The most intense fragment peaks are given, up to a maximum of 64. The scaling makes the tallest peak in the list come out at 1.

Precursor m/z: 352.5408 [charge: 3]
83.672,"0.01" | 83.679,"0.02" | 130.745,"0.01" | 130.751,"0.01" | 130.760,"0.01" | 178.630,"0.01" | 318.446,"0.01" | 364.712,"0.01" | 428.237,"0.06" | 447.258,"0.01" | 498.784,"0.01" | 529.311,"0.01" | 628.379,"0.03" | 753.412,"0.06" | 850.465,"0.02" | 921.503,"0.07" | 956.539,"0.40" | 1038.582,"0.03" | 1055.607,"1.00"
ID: RRDVSRPAV 90%
Precursor mass error: +0.9 ppm
Species: Homo sapiens
Stretches of unproven order: R1-D3, S5-V9
Annotated peaks: b3+ 428.237 | y5+ 529.311 | y6+ 628.379 | b6-NH3+ 753.412 | b7-NH3+ 850.465 | b8-NH3+ 921.503 | precursor+ 1055.607

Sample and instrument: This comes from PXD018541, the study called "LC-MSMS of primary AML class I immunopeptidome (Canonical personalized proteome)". Sample species: Homo sapiens. About 98 million thawed leukemic blasts were snap-frozen. MHC class I peptides were immunopurified and analysed by label-free LC-MS/MS on a Q Exactive HF, mostly in two technical replicates per sample. Sample details: material: xenograft tumor from NSG mouse; clinical group: acute myeloid leukemia; extract: MHC class I peptides. Protease: none. Mass spectrometer used: Q Exactive HF.